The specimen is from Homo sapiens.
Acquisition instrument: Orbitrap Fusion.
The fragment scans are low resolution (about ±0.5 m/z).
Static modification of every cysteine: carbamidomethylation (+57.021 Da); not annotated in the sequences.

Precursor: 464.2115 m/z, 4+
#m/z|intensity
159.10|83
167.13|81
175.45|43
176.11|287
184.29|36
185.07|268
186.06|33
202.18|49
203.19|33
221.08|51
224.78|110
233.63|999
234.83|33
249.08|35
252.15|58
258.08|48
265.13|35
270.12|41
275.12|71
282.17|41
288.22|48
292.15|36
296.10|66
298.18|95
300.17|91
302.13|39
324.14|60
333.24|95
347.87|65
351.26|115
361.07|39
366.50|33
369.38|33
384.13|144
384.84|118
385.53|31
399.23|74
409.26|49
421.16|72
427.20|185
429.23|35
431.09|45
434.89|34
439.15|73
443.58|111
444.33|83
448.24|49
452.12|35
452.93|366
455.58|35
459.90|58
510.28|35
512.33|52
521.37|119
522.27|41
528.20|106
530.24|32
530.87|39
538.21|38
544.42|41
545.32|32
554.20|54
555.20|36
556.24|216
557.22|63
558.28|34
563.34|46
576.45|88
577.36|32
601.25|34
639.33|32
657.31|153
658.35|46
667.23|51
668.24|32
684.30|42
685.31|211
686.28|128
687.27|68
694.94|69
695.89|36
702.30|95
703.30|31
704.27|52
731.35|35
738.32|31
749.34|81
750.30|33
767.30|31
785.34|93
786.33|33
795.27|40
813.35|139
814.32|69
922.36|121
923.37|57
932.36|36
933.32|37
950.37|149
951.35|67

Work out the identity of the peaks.
| m/z | ion |
|---|---|
| 185.07 | y1+ +R[Label:13C(6)15N(4)] |
| 351.26 | y2+ +R[Label:13C(6)15N(4)] |
| 176.11 | y2++ |
| 233.63 | y3++ +D |
| 767.30 | y5+ +WD |
| 452.93 | y6++ +H |
| 521.37 | y7++ +H |
| 298.18 | b2+ +R[Label:13C(6)15N(4)]M |
| 427.20 | b3+ +E |
| 556.24 | b4+ +E |
| 685.31 | b5+ +E |
| 813.35 | b6+ +Q |
| 950.37 | b7+ +H |
| 167.13 | y1-H2O+ |
| 333.24 | y2-H2O+ |
| 448.24 | y3-H2O+ |
| 749.34 | y5-H2O+ |
| 576.45 | y8-H2O++ |
| 538.21 | b4-H2O+ |
| 667.23 | b5-H2O+ |
| 270.12 | a2+ |
| 399.23 | a3+ |
| 528.20 | a4+ |
| 657.31 | a5+ |
| 159.10 | imm. W |
| 557.22 | b4+ iso1 |
| 814.32 | b6+ iso1 |
| 951.35 | b7+ iso1 |

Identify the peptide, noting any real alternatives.
R[Label:13C(6)15N(4)]MEEEQHHWDDR[Label:13C(6)15N(4)]R[Label:13C(6)15N(4)] (99%)